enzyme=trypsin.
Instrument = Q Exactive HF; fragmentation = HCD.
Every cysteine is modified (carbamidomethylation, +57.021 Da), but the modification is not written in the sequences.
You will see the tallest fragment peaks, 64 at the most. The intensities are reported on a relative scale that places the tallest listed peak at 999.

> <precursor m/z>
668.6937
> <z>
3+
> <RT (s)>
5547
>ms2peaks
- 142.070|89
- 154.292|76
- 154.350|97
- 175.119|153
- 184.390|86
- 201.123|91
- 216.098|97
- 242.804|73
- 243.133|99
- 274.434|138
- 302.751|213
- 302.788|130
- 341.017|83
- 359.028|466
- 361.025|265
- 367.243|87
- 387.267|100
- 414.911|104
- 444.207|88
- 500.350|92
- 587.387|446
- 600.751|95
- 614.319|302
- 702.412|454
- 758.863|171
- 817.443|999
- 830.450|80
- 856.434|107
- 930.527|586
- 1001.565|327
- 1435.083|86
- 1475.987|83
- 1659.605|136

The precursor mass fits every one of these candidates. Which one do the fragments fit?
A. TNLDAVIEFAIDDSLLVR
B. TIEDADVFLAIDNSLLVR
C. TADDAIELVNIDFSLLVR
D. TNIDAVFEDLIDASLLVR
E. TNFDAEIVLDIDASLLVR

TNLDAVIEFAIDDSLLVR, candidate A.

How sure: 99%
What each peak is: 175.12 is y1+, 201.12 is internal SL, 216.10 is b2+, 243.13 is internal IE, 387.27 is y3+, 444.21 is b4+, 500.35 is y4+, 587.39 is y5+, 614.32 is b6+, 702.41 is y6+, 817.44 is y7+, 856.43 is b8+, 930.53 is y8+, 1001.57 is y9+